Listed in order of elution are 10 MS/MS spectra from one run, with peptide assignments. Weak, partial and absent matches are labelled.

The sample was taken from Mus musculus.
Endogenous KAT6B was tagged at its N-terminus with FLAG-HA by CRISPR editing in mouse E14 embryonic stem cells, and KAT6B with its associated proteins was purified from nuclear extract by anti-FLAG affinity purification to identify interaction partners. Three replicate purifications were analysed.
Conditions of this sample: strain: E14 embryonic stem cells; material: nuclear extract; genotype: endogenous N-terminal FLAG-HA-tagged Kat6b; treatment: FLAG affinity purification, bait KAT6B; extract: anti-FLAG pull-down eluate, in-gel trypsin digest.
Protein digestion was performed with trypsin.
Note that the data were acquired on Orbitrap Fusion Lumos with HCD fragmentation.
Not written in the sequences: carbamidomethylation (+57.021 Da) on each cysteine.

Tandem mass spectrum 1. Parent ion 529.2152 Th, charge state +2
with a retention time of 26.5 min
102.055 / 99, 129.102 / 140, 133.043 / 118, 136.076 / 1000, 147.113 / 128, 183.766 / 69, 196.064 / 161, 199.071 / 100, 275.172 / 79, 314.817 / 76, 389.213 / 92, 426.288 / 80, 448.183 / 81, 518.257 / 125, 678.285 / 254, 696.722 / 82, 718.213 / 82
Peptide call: ESYCENQK
Assignment confidence: secure
Close rivals: none
Peak identities: {"147.113": "y1", "275.172": "y2", "389.213": "y3", "518.257": "y4", "678.285": "y5", "129.102": "y1-H2O", "199.071": "b2-H2O", "102.055": "a1", "133.043": "immonium C(cam)", "136.076": "immonium Y"}

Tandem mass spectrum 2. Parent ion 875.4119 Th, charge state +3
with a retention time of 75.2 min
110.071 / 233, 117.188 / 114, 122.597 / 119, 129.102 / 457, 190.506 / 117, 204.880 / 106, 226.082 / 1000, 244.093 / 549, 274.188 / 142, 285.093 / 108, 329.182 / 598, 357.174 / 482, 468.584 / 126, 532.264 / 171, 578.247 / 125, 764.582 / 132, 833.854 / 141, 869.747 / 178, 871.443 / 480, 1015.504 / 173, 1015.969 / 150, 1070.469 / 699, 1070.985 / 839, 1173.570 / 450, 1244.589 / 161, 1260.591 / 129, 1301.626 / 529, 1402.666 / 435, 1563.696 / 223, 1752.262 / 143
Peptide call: [Acetyl]-SNLKPDVEHCTGAGTGSPLEEEVR
Assignment confidence: probable
Close rivals: none
Peak identities: {"274.188": "y2", "532.264": "y4", "871.443": "y7", "1015.504": "y9", "1173.570": "y11", "1244.589": "y12", "1301.626": "y13", "1402.666": "y14", "1070.469": "y20 2+", "244.093": "b2", "357.174": "b3", "226.082": "b2-H2O", "329.182": "a3", "869.747": "p-NH3 3+", "110.071": "immonium H"}

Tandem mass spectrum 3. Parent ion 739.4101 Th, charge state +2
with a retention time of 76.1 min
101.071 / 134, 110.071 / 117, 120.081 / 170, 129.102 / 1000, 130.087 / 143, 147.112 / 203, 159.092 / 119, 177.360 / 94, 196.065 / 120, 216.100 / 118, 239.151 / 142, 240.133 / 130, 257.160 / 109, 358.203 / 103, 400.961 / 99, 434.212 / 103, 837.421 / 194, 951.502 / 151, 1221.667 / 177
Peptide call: KQSALLWNATFAK
Assignment confidence: probable
Close rivals: none
Peak identities: {"147.112": "y1", "837.421": "y7", "1221.667": "y11", "257.160": "b2", "129.102": "y1-H2O", "130.087": "y1-NH3", "239.151": "b2-H2O", "240.133": "b2-NH3", "101.071": "immonium Q", "120.081": "immonium F", "159.092": "immonium W"}

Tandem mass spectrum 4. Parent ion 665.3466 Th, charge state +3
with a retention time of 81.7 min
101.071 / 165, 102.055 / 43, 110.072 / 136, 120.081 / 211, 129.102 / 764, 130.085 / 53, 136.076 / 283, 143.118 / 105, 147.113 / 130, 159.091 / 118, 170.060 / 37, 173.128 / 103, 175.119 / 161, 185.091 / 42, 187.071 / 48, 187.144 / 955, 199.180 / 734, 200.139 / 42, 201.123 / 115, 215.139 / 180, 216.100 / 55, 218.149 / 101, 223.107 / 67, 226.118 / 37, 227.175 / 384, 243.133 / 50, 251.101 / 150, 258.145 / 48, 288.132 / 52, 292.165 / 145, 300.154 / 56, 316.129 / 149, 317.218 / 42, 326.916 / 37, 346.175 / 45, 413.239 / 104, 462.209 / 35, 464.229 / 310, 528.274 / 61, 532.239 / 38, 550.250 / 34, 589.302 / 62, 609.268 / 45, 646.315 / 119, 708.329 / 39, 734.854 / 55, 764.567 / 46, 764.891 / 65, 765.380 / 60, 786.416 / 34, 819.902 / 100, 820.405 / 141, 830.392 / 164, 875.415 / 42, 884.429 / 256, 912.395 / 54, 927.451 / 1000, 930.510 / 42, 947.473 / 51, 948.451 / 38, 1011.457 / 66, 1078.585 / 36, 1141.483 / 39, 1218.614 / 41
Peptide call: LLEGLSYYKPPSPSSAER
Assignment confidence: secure
Close rivals: none
Peak identities: {"175.119": "y1", "646.315": "y6", "830.392": "y8", "927.451": "y9", "464.229": "y9 2+", "528.274": "y10 2+", "1218.614": "y11", "734.854": "y13 2+", "819.902": "y15 2+", "884.429": "y16 2+", "227.175": "b2", "413.239": "b4", "223.107": "y4-NH3 2+", "532.239": "y5-NH3", "199.180": "a2", "173.128": "internal-LS-CO", "185.091": "internal-PS", "187.071": "internal-EG", "201.123": "internal-LS", "215.139": "internal-LE-CO", "243.133": "internal-LE", "251.101": "internal-SY", "258.145": "internal-GLS", "292.165": "internal-YK", "300.154": "internal-LEG", "102.055": "immonium E", "136.076": "immonium Y", "820.405": "y15 2+ iso1"}

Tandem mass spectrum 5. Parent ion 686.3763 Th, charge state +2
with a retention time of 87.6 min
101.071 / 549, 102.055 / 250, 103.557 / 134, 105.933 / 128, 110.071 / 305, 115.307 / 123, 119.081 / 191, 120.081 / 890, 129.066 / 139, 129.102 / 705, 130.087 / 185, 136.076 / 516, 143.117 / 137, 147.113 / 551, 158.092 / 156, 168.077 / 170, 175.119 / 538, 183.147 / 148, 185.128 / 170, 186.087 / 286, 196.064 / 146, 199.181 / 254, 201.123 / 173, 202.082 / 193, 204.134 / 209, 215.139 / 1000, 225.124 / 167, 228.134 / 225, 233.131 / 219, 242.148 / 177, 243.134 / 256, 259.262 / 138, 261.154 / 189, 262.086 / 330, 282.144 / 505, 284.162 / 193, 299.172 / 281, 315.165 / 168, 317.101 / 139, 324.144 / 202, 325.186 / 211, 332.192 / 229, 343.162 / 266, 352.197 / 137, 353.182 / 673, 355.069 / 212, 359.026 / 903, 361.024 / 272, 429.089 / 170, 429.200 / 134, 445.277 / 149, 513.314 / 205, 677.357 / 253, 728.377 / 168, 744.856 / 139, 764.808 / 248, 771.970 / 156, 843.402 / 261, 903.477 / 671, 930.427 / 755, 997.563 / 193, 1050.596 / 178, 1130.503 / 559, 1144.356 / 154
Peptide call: QGLAVTDEILQGK
Assignment confidence: secure
Close rivals: none
Peak identities: {"147.113": "y1", "204.134": "y2", "332.192": "y3", "445.277": "y4", "903.477": "y8", "186.087": "b2", "299.172": "b3", "129.102": "y1-H2O", "130.087": "y1-NH3", "315.165": "y3-NH3", "168.077": "b2-H2O", "282.144": "b3-NH3", "352.197": "b4-H2O", "353.182": "b4-NH3", "101.071": "a1", "158.092": "a2", "242.148": "internal-GLA", "102.055": "immonium E"}

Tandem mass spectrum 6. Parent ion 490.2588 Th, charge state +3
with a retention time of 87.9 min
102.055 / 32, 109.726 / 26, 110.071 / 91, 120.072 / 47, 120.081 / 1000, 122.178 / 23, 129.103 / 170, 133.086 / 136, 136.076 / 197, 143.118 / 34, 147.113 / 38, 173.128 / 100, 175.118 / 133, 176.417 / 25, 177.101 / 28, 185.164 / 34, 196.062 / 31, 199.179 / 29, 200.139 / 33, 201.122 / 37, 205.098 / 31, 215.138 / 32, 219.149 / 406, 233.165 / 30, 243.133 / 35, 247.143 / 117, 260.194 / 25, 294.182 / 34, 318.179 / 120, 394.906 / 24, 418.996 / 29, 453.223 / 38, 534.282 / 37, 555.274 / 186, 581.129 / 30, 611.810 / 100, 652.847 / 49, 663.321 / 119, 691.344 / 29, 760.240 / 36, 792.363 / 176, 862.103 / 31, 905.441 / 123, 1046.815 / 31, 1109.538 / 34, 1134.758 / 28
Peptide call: FVIGFIEEACKR
Assignment confidence: secure
Close rivals: none
Peak identities: {"175.118": "y1", "534.282": "y4", "663.321": "y5", "792.363": "y6", "905.441": "y7", "453.223": "y7 2+", "1109.538": "y9", "555.274": "y9 2+", "611.810": "y10 2+", "247.143": "b2", "652.847": "y11-NH3 2+", "219.149": "a2", "177.101": "internal-GF-CO", "205.098": "internal-GF", "215.138": "internal-IE-CO", "243.133": "internal-IE", "318.179": "internal-IGF", "102.055": "immonium E", "120.081": "immonium F"}

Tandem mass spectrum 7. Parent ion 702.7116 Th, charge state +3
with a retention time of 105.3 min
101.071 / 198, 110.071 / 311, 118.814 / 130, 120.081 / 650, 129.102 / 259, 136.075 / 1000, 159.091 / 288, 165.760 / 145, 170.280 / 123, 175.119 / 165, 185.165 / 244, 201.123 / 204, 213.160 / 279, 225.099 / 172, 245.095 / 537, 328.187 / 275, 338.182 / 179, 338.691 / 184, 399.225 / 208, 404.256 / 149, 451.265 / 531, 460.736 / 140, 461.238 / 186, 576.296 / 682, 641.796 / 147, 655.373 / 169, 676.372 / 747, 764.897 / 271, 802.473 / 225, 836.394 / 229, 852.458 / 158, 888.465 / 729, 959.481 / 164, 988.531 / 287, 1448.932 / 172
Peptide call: SHILPQPM[Oxidation]VVADLLGDSAVK
Assignment confidence: probable
Close rivals: none
Peak identities: {"404.256": "y4", "576.296": "y6", "802.473": "y8", "988.531": "y10", "225.099": "b2", "338.182": "b3", "451.265": "b4", "676.372": "b6", "338.691": "b6 2+", "460.736": "b8 2+", "129.102": "y1-H2O", "399.225": "internal-VADL", "101.071": "immonium Q", "110.071": "immonium H"}

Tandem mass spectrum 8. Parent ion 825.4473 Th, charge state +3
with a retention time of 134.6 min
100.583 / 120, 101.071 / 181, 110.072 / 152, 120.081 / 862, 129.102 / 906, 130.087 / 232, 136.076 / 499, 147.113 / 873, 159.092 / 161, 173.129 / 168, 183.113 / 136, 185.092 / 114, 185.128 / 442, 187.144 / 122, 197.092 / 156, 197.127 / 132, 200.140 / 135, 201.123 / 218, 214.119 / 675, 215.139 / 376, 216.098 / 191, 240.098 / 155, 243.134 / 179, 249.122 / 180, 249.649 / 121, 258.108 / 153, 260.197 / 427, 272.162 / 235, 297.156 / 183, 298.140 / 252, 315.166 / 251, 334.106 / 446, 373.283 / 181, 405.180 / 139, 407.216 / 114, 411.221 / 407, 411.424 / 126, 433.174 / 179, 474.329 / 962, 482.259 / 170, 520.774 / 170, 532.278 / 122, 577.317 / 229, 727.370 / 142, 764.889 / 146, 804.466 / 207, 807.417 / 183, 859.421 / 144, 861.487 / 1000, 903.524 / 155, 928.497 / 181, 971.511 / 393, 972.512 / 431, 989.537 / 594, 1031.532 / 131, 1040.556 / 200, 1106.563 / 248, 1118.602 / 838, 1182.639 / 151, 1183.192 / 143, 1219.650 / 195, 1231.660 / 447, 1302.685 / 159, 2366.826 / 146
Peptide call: VNTSSALANISLALEQGCAVTLLK isolated at M+1
Assignment confidence: favoured
Close rivals: VNTSSALADISLALEQGCAVTLLK (outside chance)
The fragments do not clearly separate these candidates.
Peak identities, assuming the first: {"147.113": "y1", "260.197": "y2", "373.283": "y3", "187.144": "y3 2+", "474.329": "y4", "804.466": "y7", "861.487": "y8", "989.537": "y9", "214.119": "b2", "315.166": "b3", "971.511": "b10", "129.102": "y1-H2O", "130.087": "y1-NH3", "972.512": "y9-NH3", "197.092": "b2-NH3", "297.156": "b3-H2O", "298.140": "b3-NH3", "173.129": "internal-IS-CO", "183.113": "internal-IS-H2O", "185.128": "internal-AL", "197.127": "internal-TL-H2O", "201.123": "internal-IS", "215.139": "internal-TL", "216.098": "internal-NT", "240.098": "internal-EQ-H2O", "243.134": "internal-LE", "258.108": "internal-EQ", "272.162": "internal-SAL", "101.071": "immonium Q"}

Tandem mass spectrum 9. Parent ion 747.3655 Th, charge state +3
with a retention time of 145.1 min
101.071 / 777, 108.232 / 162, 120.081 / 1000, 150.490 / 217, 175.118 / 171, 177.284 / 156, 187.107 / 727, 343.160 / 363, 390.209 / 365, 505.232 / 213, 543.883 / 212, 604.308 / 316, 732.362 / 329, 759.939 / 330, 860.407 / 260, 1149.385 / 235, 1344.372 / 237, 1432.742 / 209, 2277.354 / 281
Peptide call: DVQVSSEVFEFLQQVDSQR
Assignment confidence: probable
Close rivals: none
Peak identities: {"175.118": "y1", "390.209": "y3", "505.232": "y4", "604.308": "y5", "732.362": "y6", "343.160": "b3", "187.107": "a2", "101.071": "immonium Q", "120.081": "immonium F"}

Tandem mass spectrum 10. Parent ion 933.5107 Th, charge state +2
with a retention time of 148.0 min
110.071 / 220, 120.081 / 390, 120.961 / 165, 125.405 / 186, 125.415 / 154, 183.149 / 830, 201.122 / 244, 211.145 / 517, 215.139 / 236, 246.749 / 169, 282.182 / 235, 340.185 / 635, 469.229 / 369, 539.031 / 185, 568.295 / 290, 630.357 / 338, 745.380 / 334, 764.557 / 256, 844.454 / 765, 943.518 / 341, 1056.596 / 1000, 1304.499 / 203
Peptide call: ELPLEEVLVVDLINDR
Assignment confidence: probable
Close rivals: none
Peak identities: {"630.357": "y5", "745.380": "y6", "844.454": "y7", "943.518": "y8", "1056.596": "y9", "340.185": "b3", "215.139": "a2", "183.149": "internal-LP-CO", "211.145": "internal-LP", "469.229": "internal-PLEE", "568.295": "internal-PLEEV"}